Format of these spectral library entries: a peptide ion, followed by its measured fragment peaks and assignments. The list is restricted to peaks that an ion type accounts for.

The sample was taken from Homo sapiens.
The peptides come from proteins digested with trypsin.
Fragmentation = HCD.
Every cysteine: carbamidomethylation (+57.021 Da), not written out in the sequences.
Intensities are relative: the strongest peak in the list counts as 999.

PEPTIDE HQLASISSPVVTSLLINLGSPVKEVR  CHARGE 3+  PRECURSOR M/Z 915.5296
110.071; 786 (immonium H)
157.133; 190 (internal LA-28)
175.119; 203 (y1)
185.127; 276 (internal LA)
228.133; 250 (internal IN)
249.098; 325 (b2-17)
266.124; 999 (b2)
274.186; 227 (y2)
313.185; 307 (internal QLA)
361.198; 201 (b3-18)
379.206; 314 (b3)
412.255; 192 (internal SPVK)
450.244; 229 (b4)
560.312; 319 (b11^2)
560.811; 340 (b11^2 M+1)
601.824; 213 (b12-18^2)
645.340; 325 (b13-18^2)
701.883; 292 (b14-18^2)
727.447; 217 (y6)
806.411; 250 (b8-18)
814.484; 215 (y7)
824.420; 239 (b8)
871.497; 866 (y8)
984.579; 298 (y9)
1020.535; 426 (b10)
1048.101; 237 (y20^2)
1048.611; 428 (y20^2 M+1)
1098.623; 804 (y10)
1119.607; 214 (b11)
1183.687; 315 (y23^2)
1211.712; 496 (y11)
1240.234; 451 (y24^2)
1240.730; 898 (y24^2 M+1)
1324.800; 288 (y12)
Chance of being right: 99%

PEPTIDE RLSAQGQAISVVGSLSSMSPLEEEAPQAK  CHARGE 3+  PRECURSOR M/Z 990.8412
147.112; 63 (y1)
201.122; 51 (y2-17)
218.150; 70 (y2)
226.118; 136 (internal PQ)
297.154; 61 (internal APQ)
406.719; 119 (b8^2)
443.260; 999 (y4)
463.263; 140 (b9^2)
469.228; 51 (internal PLEE)
497.773; 308 (b10-18^2)
506.777; 108 (b10^2)
514.296; 275 (y5)
547.308; 445 (b11-18^2)
556.307; 203 (b11^2)
598.269; 54 (internal PLEEE)
599.797; 96 (y11^2)
605.848; 230 (b12^2)
634.355; 130 (b13^2)
643.339; 129 (y6)
668.867; 231 (b14-18^2)
677.873; 145 (b14^2)
725.410; 174 (b15-18^2)
734.407; 57 (b15^2)
741.398; 155 (b7)
768.920; 59 (b16-18^2)
769.421; 66 (b16-17^2)
772.379; 174 (y7)
812.433; 238 (b8)
901.425; 145 (y8)
925.519; 417 (b9)
994.540; 164 (b10-18)
1012.551; 214 (b10)
1198.591; 789 (y11)
1210.688; 397 (b12)
1267.709; 110 (b13)
1329.627; 243 (y12)
1336.734; 122 (b14-18)
1354.740; 78 (b14)
1355.751; 99 (b14 M+1)
1416.669; 243 (y13)
1467.819; 122 (b15)
1503.695; 370 (y14)
1554.853; 56 (b16)
1772.909; 56 (b18)
1859.961; 82 (b19)
Chance of being right: 99%

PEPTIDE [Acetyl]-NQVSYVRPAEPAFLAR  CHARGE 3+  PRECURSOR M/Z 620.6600
120.081; 122 (immonium F)
129.066; 43 (a1)
136.075; 147 (immonium Y)
157.061; 104 (b1)
169.097; 26 (internal PA)
175.119; 162 (y1)
267.108; 125 (b2-18)
268.091; 117 (b2-17)
285.118; 188 (b2)
337.703; 89 (y6^2)
564.321; 68 (y10^2)
613.853; 105 (y11^2)
674.398; 184 (y6)
695.384; 142 (y12^2)
738.900; 999 (y13^2)
788.435; 763 (y14^2)
843.949; 114 (y15-17^2)
852.462; 166 (y15^2)
856.463; 43 (y8-18)
971.530; 189 (y9)
Chance of being right: 99%

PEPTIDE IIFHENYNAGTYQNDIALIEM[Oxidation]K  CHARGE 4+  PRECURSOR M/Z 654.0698
101.072; 122 (immonium Q)
120.081; 121 (immonium F)
129.103; 166 (y1-18)
130.087; 58 (y1-17)
136.076; 999 (immonium Y)
147.113; 102 (y1)
157.134; 112 (internal IA-28)
185.129; 43 (internal IA)
199.181; 271 (a2)
227.175; 126 (b2)
230.077; 108 (internal ND)
230.150; 115 (y2-64)
277.086; 39 (internal EM[Oxidation])
292.130; 166 (internal YQ)
294.148; 228 (y2)
358.135; 145 (internal QND)
359.192; 120 (y3-64)
405.181; 221 (y3-18)
423.190; 227 (y3)
472.276; 137 (y4-64)
511.305; 46 (b4)
516.252; 123 (b8^2)
521.198; 103 (internal ENYN)
536.275; 396 (y4)
585.363; 104 (y5-64)
621.802; 41 (b11-18^2)
622.297; 44 (b11-17^2)
649.357; 390 (y5)
656.397; 371 (y6-64)
720.397; 810 (y6)
754.393; 158 (b6)
767.862; 49 (b13-17^2)
769.484; 53 (y7-64)
833.480; 121 (y7)
881.892; 100 (b15-18^2)
917.455; 249 (b7)
948.508; 50 (y8)
1031.498; 211 (b8)
1062.549; 48 (y9)
1102.526; 164 (b9)
1159.561; 142 (b10)
1242.589; 192 (b11-18)
1260.616; 87 (b11)
Chance of being right: 99%

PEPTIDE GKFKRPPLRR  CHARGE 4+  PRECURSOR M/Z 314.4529
112.087; 52 (immonium R-17)
120.081; 210 (immonium F)
157.108; 17 (y1-18)
169.097; 46 (b2-17)
175.119; 165 (y1)
186.123; 50 (b2)
231.149; 14 (b4^2)
265.508; 12 (y6^3)
268.176; 13 (y8^4)
271.181; 33 (y4^2)
276.170; 12 (internal KF)
300.197; 25 (y9^4)
300.448; 15 (y9^4 M+1)
308.206; 83 (y7^3)
309.950; 11 (precursor-18^4)
310.196; 83 (precursor-17^4)
310.447; 64 (precursor-17^4 M+1)
311.195; 17 (y5-17^2)
319.708; 126 (y5^2)
357.229; 999 (y8^3)
389.245; 64 (y6-17^2)
397.758; 17 (y6^2)
399.927; 21 (y9^3)
432.269; 14 (internal FKR)
453.292; 93 (y7-17^2)
461.805; 36 (y7^2)
526.827; 40 (y8-17^2)
535.341; 18 (y8^2)
621.381; 13 (y5-17)
Chance of being right: 99%